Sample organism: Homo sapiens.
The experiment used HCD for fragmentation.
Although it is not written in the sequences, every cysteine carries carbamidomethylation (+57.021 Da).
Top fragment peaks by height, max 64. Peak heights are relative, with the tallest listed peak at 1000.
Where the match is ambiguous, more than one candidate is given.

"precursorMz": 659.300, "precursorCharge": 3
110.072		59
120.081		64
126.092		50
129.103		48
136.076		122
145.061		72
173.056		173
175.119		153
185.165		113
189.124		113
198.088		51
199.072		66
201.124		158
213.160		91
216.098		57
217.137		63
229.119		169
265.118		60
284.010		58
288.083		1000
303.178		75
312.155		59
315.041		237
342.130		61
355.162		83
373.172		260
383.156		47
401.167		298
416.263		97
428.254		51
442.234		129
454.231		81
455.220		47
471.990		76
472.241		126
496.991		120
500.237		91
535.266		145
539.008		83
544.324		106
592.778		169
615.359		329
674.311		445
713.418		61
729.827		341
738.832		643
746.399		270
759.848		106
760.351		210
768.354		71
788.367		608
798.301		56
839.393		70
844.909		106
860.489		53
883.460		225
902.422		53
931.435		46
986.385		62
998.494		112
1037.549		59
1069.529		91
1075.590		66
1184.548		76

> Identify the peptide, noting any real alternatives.
N[Deamidated]GDLVEYDADHMAQLQR (almost certain, 99%)

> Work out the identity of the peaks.
| m/z | ion |
|---|---|
| 288.083 | b3 |
| 738.832 | y12^2 |
| 788.367 | y13^2 |
| 674.311 | y11^2 |
| 729.827 | y12-H2O^2 |
| 615.359 | y5 |
| 401.167 | b4 |
| 746.399 | y6 |
| 373.172 | a4 |
| 883.460 | y7 |
| 173.056 | b2 |
| 592.778 | y10^2 |
| 229.119 | int. DL |
| 201.124 | int. DL-CO |
| 175.119 | y1 |
| 535.266 | y9^2 |
| 442.234 | y7^2 |
| 472.241 | a5 |
| 136.076 | imm Y |
| 185.165 | int. LV-CO |
| 998.494 | y8 |
| 844.909 | y14^2 |
| 544.324 | y4 |
| 416.263 | y3 |
| 1069.529 | y9 |
| 500.237 | b5 |
| 213.160 | int. LV |
| 1184.548 | y10 |
| 303.178 | y2 |
| 145.061 | a2 |
| 110.072 | imm H |
| 902.422 | y15^2 |
| 383.156 | b4-H2O |

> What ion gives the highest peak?
The peak at m/z 288.083 is the ion b3, which here means the first 3 residues (NGD), charge 1+.

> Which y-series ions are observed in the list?
y1, y2, y3, y4, y5, y6, y7, y8, y9, y10, y11, y12, y13, y14 and y15.

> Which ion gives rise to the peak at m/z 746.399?
The ion observed at m/z 746.399 is y6. It represents the last 6 residues (MAQLQR), charge 1+.